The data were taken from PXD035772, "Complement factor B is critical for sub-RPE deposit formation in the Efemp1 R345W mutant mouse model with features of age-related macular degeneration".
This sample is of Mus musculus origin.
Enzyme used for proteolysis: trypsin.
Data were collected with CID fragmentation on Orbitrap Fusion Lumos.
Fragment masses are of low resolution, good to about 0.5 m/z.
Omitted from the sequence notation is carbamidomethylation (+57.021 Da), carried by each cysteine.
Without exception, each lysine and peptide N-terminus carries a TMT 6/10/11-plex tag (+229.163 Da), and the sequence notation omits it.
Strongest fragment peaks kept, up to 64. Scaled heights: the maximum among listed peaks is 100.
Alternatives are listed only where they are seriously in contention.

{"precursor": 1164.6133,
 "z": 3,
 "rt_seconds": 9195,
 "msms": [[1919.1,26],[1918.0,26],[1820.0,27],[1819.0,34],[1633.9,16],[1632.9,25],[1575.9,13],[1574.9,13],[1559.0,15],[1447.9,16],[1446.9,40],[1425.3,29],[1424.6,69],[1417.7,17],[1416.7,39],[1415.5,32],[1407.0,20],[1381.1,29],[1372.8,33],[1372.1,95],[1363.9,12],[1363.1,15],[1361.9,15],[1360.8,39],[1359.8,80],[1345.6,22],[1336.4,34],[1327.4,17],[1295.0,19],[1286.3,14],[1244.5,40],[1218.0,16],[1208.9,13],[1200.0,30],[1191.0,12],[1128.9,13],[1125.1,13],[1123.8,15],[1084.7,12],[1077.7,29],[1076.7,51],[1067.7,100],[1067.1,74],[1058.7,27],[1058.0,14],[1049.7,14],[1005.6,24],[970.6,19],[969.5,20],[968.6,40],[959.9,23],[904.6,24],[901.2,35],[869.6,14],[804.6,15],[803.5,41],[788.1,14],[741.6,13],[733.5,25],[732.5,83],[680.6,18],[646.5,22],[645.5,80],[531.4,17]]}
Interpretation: LSTPLQTNCTASESVVQSPSVATTASPATK
Confidence: confident
Alternatives: none
Chemical formula: C142[13C]8H253N37[15N]2O53S
Calculated monoisotopic mass: 3490.8231 Da
Share of listed intensity explained: 69%
Cleavages seen: 17 of 29
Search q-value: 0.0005
Neutral mass: 3490.818 Da
Peak annotations: b3+ 531.4, y4+ 645.5, y4+ M+1 646.5, y12++ 680.6, y5+ 732.5, y5+ M+1 733.5, b5+ 741.6, y14++ 788.1, y6+ 803.5, y6+ M+1 804.6, b6+ 869.6, b15-H2O++ 901.2, y7+ 904.6, b16++ 959.9, y8+ 1005.6, b18++ 1067.1, y9+ 1076.7, y9+ M+1 1077.7, b8+ 1084.7, b21++ 1208.9, b22++ 1244.5, b23++ 1295.0, b24-H2O++ 1336.4, b24++ or b10+ 1345.6, y12+ 1359.8, y12+ M+1 1360.8, b25++ 1381.1, b26-H2O++ 1415.5, b11+ 1416.7, b11+ M+1 1417.7, b26++ 1424.6, y13+ 1446.9, y13+ M+1 1447.9, b29++ 1559.0, y14+ 1574.9, y14+ M+1 1575.9, b13+ 1632.9, b13+ M+1 1633.9, b15+ 1819.0, b15+ M+1 1820.0, b16+ 1918.0, b16+ M+1 1919.1